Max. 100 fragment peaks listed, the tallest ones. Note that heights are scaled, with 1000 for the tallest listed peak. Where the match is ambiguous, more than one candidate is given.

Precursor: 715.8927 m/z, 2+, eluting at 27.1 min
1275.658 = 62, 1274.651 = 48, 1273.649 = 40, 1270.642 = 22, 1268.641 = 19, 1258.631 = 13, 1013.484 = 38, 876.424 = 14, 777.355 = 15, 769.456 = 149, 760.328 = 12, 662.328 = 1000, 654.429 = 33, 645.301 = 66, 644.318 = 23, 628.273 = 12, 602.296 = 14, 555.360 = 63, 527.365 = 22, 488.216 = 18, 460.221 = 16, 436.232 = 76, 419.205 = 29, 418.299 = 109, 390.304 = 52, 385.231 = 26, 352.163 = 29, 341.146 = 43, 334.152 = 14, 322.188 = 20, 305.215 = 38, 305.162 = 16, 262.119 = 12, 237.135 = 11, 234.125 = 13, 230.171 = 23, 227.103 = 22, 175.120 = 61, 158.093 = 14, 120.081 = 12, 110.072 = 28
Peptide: [+304.2071]-LHVDPENFR
Posterior probability: 99%
Modifications: a TMTpro tag on the N-terminus
Chemical formula: C58[13C]7H100N16[15N]2O18
Mass error: +4.9 ppm
Matched intensity: 88%
Cleavages seen: 7 of 8
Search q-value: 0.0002
Measured neutral mass: 1429.771 Da
Residues the ladder does not order: P5-E6
Annotation:
- 110.072: Imm-H
- 120.081: Imm-F
- 158.093: y(1)-NH3
- 175.120: y(1)
- 227.103: int(PE)
- 234.125: int(NF-CO)
- 237.135: int(HV)
- 262.119: int(NF)
- 305.162: y(2)-NH3
- 305.215: whole tag
- 322.188: y(2)
- 341.146: int(PEN)
- 352.163: int(HVD)
- 385.231: b(4)^2
- 390.304: a(1)
- 418.299: b(1)
- 419.205: y(3)-NH3
- 436.232: y(3)
- 488.216: int(PENF)
- 527.365: a(2)
- 555.360: b(2)
- 644.318: y(5)-H2O
- 645.301: y(5)-NH3
- 654.429: b(3)
- 662.328: y(5)
- 760.328: y(6)-NH3
- 769.456: b(4)
- 777.355: y(6)
- 876.424: y(7)
- 1013.484: y(8)

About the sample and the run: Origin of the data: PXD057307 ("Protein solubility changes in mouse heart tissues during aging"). organism=Mus musculus. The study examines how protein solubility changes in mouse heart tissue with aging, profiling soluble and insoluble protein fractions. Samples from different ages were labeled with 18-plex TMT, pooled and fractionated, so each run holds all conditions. Tissue fractions run on short SDS gels, in-gel trypsin digestion, 18-plex TMT labeling, pooled, basic pH reverse phase fractionation, nano C18 90 min gradient, Q Exactive HF data-dependent acquisition with HCD. Conditions of this sample: material: heart tissue; fraction: 31. The digestion used trypsin. Acquired on Q Exactive HF with HCD.